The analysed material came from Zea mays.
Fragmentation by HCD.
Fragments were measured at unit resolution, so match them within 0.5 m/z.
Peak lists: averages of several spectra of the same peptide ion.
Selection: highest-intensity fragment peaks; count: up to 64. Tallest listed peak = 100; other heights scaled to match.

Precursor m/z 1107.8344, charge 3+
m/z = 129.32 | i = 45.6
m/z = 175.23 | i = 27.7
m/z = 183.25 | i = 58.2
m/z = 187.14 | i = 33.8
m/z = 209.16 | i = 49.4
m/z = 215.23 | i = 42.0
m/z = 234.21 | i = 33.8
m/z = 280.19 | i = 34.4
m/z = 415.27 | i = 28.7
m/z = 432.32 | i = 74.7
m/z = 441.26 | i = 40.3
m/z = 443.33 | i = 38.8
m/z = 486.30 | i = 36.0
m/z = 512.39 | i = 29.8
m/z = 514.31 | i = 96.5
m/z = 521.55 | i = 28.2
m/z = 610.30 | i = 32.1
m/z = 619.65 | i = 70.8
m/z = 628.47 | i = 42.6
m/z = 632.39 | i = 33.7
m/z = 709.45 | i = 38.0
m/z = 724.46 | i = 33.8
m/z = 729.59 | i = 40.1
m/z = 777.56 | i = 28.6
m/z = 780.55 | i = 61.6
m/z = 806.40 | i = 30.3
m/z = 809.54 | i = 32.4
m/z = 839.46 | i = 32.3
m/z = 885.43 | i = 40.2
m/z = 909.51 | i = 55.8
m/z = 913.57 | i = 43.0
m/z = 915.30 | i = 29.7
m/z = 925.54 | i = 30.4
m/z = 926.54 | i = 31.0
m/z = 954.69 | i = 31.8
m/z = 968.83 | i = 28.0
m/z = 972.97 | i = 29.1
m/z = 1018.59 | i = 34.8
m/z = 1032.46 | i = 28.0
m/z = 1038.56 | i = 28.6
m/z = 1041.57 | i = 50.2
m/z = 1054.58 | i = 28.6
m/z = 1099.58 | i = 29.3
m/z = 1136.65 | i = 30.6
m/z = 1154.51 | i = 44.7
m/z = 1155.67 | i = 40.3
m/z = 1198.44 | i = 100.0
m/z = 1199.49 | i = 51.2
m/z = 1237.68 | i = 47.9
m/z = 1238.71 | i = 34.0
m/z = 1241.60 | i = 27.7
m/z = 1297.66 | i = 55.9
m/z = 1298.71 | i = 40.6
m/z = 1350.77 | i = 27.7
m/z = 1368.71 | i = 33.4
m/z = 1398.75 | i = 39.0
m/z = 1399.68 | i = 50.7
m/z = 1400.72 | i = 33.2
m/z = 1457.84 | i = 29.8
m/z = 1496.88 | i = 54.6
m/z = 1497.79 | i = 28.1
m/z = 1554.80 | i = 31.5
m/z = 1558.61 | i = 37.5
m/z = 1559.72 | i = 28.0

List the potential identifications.
1) AHAYAPLDDSLTLQGPLC[Carbamidomethyl]TVC[Carbamidomethyl]EESNESESK - 99%

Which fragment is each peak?
234.21: y2+; 780.55: y7+; 909.51: y8+; 1038.56: y9+; 1198.44: y10+; 1297.66: y11+; 1398.75: y12+; 1558.61: y13+; 913.57: y16++; 209.16: b2+; 280.19: b3+; 443.33: b4+; 514.31: b5+; 724.46: b7+; 839.46: b8+; 1041.57: b10+; 521.55: b10++; 1154.51: b11+; 628.47: b12++; 1368.71: b13+; 1496.88: b14+; 777.56: b15++; 512.39: b10-H2O++; 1136.65: b11-H2O+; 1237.68: b12-H2O+; 1350.77: b13-H2O+; 415.27: a4+; 968.83: y17-H2O++ or y17-NH3++; 1155.67: b11+ iso1; 1199.49: y10+ iso1; 1238.71: b12-H2O+ iso1; 1298.71: y11+ iso1; 1497.79: b14+ iso1; 1559.72: y13+ iso1